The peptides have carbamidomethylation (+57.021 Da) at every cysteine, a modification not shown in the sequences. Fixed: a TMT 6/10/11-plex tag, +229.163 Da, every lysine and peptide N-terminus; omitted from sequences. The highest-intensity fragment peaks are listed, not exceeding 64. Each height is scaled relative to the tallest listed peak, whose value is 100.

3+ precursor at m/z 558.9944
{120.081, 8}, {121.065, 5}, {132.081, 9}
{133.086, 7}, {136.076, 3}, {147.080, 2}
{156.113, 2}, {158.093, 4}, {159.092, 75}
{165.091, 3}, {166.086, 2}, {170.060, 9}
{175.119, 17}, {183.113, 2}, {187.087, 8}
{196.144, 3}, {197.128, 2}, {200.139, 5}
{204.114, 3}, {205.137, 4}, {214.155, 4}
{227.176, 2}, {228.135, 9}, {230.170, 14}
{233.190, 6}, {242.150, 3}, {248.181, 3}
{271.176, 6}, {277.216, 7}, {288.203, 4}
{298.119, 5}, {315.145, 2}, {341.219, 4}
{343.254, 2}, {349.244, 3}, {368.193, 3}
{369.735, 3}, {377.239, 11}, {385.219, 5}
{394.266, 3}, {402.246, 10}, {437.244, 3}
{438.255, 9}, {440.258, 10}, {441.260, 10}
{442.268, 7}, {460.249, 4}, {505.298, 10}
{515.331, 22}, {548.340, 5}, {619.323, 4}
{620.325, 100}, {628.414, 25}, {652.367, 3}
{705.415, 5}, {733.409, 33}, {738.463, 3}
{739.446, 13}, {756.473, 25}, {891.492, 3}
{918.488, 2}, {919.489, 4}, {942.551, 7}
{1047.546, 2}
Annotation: y1 (175.119), y2 (288.203), y3 (402.246), y4 (515.331), y5 (628.414), y6 (756.473), y7 (942.551), b1 (377.239), b2 (505.298), b3 (620.325), b4 (733.409), b5 (919.489), b6 (1047.546), y1-NH3 (158.093), y2-NH3 (271.176), y3-NH3 (385.219), y6-NH3 (739.446), a1 (349.244), a4 (705.415), a5 (891.492), internal LN-CO (200.139), internal QL-CO (214.155), internal LL (227.176), internal LN (228.135), internal QL (242.150), internal WQ (315.145), internal LLN (341.219), imm(F) (120.081), imm(W) (159.092), cleaved tag (230.170)
Best candidate: FQDLWQLLNIR (90%)
Mods: only the fixed ones
Chemical formula: C76[13C]4H124N19[15N]O19
Precursor mass error: +9.4 ppm
Matched intensity: 73%
Measured neutral mass: 1673.961 Da
Residues whose order the peaks leave open: none

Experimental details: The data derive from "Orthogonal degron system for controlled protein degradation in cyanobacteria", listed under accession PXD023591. Taxon: Synechococcus elongatus PCC 7942 = FACHB-805. Acetone precipitation, TFE-assisted reduction/alkylation, trypsin/LysC digestion, C18 StageTip cleanup, TMT labelling and pooling; nanoLC C18 125-min gradient on Q Exactive HF-X, top-15 HCD DDA. Recorded for this sample: strain: PCC 7942; method: TMT labelling, nanoLC-MS/MS Q Exactive HF-X, HCD DDA; mixed conditions: uninduced, 2 h induced, 4 h induced degron system (3 replicates each). Peptides were produced with trypsin as the protease.